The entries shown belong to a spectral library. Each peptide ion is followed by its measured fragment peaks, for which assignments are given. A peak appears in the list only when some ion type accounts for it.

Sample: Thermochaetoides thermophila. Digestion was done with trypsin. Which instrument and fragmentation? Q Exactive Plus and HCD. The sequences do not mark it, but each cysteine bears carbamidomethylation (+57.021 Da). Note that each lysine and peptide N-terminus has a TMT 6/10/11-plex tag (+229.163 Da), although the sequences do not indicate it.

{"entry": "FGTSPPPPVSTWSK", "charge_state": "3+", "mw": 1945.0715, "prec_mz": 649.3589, "m_z": [622.34, 463.31, 604.33, 376.27, 837.47, 230.17, 1033.59, 159.09, 1130.64, 120.08, 750.43, 565.82], "relInt": [999, 771, 750, 656, 515, 506, 391, 352, 283, 276, 201, 177], "assignment": ["b4", "y2", "b4-H2O", "y1", "y5", "cleaved tag", "y7", "immonium W", "y8", "immonium F", "y4", "y8^2"]}
Probability: 0.90

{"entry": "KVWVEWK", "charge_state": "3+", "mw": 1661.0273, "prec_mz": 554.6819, "m_z": [436.79, 376.27, 230.17, 691.39, 562.35, 550.85, 790.47, 343.75, 976.54, 294.22, 486.32, 587.43, 1100.68, 1075.61, 159.09, 872.57, 548.68], "relInt": [999, 898, 834, 826, 769, 606, 596, 511, 459, 404, 400, 210, 202, 188, 186, 138, 111], "assignment": ["b3^2", "y1", "cleaved tag", "y3", "y2", "b5^2", "y4", "b2^2", "y5", "b1^2", "b4^2", "b1", "b5", "y6", "immonium W", "b3", "p-H2O^3"]}
Probability: 0.99

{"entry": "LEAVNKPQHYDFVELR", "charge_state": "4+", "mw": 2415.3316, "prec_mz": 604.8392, "m_z": [557.35, 669.91, 778.41, 941.47, 110.07, 663.38, 288.20, 585.32, 230.17, 543.33, 472.30, 492.63, 642.40, 1078.53, 600.58, 738.44, 175.12, 634.35, 136.08, 600.83, 539.77, 516.31, 226.12, 756.44], "relInt": [999, 921, 719, 628, 441, 415, 357, 339, 255, 204, 182, 173, 171, 151, 149, 148, 141, 126, 124, 121, 110, 104, 78, 77], "assignment": ["b6^2", "b8^2", "y6", "y7", "immonium H", "y5", "y2", "b11^3", "cleaved tag", "b3", "int(NK)", "b9^3", "b4", "y8", "p-NH3^4", "b9^2", "y1", "b12^3", "immonium Y", "p-NH3^4+i", "y8^2", "y4", "int(PQ)", "b5"]}
Probability: 0.99